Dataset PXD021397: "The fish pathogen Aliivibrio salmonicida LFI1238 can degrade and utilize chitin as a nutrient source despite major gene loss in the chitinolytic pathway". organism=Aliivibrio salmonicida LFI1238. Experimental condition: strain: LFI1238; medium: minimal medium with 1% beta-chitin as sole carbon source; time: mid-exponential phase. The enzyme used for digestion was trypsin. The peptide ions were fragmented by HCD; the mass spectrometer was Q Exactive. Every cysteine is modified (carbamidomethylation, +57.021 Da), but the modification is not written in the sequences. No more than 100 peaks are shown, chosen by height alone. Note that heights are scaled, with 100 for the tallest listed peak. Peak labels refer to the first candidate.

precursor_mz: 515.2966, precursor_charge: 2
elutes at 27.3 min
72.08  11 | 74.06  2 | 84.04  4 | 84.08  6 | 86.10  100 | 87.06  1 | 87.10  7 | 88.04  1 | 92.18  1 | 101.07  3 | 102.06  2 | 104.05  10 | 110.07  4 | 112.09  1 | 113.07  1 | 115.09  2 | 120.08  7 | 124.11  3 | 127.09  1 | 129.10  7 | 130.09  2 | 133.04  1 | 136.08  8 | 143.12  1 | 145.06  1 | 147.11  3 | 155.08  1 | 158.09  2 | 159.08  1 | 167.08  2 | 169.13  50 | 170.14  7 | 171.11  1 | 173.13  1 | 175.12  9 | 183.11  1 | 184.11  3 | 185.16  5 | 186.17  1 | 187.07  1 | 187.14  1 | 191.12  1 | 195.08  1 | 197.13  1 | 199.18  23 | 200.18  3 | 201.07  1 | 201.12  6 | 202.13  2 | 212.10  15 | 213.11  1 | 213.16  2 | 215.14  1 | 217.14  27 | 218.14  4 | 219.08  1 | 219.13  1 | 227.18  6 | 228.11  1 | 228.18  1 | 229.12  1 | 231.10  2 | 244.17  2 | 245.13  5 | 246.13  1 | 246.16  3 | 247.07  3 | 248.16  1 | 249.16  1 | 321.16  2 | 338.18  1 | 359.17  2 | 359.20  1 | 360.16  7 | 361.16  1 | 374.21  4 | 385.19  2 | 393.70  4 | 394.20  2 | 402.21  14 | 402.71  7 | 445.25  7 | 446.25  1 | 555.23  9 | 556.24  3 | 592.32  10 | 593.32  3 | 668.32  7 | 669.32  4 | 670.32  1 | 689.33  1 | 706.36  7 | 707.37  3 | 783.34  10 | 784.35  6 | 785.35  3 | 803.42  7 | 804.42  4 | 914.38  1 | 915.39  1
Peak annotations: 175.12: y1 +R, 246.16: y2 +A, 374.21: y3 +Q, 445.25: y4 +A, 592.32: y5 +F, 706.36: y6 +N, 803.42: y7 +P, 402.21: y7 2+, 227.18: b2 +LL, 158.09: y1-NH3, 689.33: y6-NH3, 393.70: y7-NH3 2+, 199.18: a2, 184.11: int(PN-CO), 212.10: int(PN), 359.17: int(PNF), 84.04: imm Q-NH3, 86.10: imm L/I, 87.06: imm N, 101.07: imm Q, 112.09: imm R-NH3, 120.08: imm F, 87.10: imm L/I 13C, 200.18: a2 13C, 213.11: int(PN) 13C, 228.18: b2 13C, 394.20: y7-NH3 2+ 13C, 402.71: y7 2+ 13C, 446.25: y4 13C, 593.32: y5 13C, 707.37: y6 13C, 804.42: y7 13C
Peptide call: LLPNFAQAR
Certainty: high
Alternatives: -
PTMs: none
Chemical formula: C47H76N14O12
Calculated monoisotopic mass: 1028.5767 Da
Explained intensity: 50%
Bonds covered: 7 of 8
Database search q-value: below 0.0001
Protein: Homoserine kinase (thrB, B6EKY7)
Position in protein: 244-252